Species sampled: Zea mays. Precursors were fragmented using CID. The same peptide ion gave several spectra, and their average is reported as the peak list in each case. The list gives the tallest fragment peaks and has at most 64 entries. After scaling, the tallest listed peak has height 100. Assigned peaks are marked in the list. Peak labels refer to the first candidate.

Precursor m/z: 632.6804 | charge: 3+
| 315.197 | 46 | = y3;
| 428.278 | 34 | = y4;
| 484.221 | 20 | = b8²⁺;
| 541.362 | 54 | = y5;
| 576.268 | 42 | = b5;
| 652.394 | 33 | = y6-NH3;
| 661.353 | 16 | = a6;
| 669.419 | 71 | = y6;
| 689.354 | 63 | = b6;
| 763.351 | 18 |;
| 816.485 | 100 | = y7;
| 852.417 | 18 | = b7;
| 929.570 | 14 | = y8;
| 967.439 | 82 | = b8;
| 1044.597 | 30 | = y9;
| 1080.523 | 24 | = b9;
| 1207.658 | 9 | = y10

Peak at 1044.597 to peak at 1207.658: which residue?
The gap equals 163.061 and corresponds to tyrosine (Y), which has a residue mass of 163.063.

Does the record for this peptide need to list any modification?
No modification to report.

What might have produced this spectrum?
GFKDQIYDIFQLLPAK 99%

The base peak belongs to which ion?
The ion y7 accounts for m/z 816.485: the last 7 residues (FQLLPAK), charge 1+.

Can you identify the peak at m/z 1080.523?
The m/z 1080.523 peak is b9, meaning the first 9 residues (GFKDQIYDI), charge 1+.

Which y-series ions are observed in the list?
y3, y4, y5, y6, y7, y8, y9 and y10.

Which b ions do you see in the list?
b5, b6, b7, b8 and b9.